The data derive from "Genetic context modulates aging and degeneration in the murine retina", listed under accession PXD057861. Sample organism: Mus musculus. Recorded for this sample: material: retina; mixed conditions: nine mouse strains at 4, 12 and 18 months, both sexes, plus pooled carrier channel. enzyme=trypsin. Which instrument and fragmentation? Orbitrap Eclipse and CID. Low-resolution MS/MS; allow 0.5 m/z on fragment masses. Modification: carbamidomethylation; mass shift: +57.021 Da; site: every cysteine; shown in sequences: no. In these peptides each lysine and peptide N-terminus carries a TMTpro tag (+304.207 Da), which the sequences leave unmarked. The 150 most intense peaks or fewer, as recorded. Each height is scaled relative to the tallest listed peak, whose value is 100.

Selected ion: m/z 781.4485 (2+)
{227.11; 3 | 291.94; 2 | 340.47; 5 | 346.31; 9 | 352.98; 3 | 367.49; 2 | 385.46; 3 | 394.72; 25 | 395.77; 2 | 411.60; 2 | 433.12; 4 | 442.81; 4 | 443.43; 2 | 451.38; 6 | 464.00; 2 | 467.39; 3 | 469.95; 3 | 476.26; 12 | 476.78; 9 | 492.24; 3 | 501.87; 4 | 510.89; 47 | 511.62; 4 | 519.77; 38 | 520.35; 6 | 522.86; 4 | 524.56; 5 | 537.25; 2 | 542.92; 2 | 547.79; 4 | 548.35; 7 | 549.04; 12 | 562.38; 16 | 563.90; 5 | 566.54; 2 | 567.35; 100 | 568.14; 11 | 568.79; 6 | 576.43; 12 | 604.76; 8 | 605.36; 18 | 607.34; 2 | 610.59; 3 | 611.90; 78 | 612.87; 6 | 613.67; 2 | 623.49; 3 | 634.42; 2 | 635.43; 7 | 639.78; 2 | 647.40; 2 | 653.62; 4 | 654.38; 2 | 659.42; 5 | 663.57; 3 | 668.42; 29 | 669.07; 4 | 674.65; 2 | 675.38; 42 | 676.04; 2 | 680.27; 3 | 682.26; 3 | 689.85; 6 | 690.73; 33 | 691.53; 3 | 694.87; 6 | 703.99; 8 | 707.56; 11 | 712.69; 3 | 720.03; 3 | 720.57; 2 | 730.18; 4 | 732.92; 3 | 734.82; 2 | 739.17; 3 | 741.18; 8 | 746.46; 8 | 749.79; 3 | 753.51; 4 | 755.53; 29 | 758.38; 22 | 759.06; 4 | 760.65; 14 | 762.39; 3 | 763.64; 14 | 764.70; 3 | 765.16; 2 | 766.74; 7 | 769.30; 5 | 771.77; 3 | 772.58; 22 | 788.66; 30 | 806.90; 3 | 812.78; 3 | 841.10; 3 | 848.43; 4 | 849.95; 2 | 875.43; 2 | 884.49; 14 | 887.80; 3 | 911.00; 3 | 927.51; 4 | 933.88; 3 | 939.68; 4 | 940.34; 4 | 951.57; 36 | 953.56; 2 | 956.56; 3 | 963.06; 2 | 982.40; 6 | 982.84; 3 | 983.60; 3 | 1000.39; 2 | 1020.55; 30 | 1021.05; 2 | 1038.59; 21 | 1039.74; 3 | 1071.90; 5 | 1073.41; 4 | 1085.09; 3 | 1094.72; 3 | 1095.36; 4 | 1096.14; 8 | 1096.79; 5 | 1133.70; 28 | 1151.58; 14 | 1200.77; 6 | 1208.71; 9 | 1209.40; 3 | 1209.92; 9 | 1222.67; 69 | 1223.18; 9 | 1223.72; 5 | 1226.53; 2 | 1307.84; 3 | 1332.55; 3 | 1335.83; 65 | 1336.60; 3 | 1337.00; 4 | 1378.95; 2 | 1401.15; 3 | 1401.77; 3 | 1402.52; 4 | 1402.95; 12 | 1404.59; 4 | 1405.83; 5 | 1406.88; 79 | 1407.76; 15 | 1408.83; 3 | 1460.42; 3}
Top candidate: GAEILYSLALAH
Est. probability: 0.99
Close rivals: n/a
Calculated mass: 1560.8836 Da | Error: -0.8 ppm | Explained intensity: 34%
Interpreted peaks:
- y2, 227.11
- y11, 1200.77
- b3, 562.38
- b4, 675.38
- b5, 788.66
- b6, 951.57
- b7, 1038.59
- b8, 1151.58
- b9, 1222.67
- b10, 1335.83
- b11, 1406.88
- b7-18, 1020.55
- b8-18, 1133.70
- a4, 647.40
- a5, 760.65
- parent-18^2, 772.58
- b7 isotope, 1039.74
- b11 isotope, 1407.76